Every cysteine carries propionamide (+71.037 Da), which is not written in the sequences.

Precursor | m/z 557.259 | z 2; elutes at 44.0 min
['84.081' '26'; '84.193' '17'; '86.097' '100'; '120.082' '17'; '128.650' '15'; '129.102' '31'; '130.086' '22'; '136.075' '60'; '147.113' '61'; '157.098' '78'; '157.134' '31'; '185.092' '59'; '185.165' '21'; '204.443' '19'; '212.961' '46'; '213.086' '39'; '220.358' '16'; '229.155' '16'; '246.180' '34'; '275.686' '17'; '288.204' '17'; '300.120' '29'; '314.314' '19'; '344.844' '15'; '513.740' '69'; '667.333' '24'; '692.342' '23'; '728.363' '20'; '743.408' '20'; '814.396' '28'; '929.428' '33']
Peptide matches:
* SPDFYEEVK (high, 99%)
Calculated monoisotopic mass: 1112.5026 Da; Bonds covered: 6 of 8; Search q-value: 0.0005; Source protein: Dedicator of cytokinesis 8 (DOCK8, E1BNA6); Measured neutral mass: 1112.503 Da; Order not shown by the fragments: Y5-E7
Annotated peaks: 147.11 [y1], 246.18 [y2], 667.33 [y5], 814.40 [y6], 929.43 [y7], 513.74 [y8 2+], 185.09 [b2], 300.12 [b3], 129.10 [y1-H2O], 130.09 [y1-NH3], 229.16 [y2-NH3], 157.10 [a2], 213.09 [internal-PD], 84.08 [imm K-NH3], 120.08 [imm F], 136.08 [imm Y]

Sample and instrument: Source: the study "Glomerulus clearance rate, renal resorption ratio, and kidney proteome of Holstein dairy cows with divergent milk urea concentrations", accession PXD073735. The sample was prepared from Bos taurus. Conditions of this sample: strain: German Holstein; material: kidney cortex and medulla; medium: total mixed ration, 15% crude protein. Protease for the digest: trypsin. These spectra were measured on Q Exactive HF.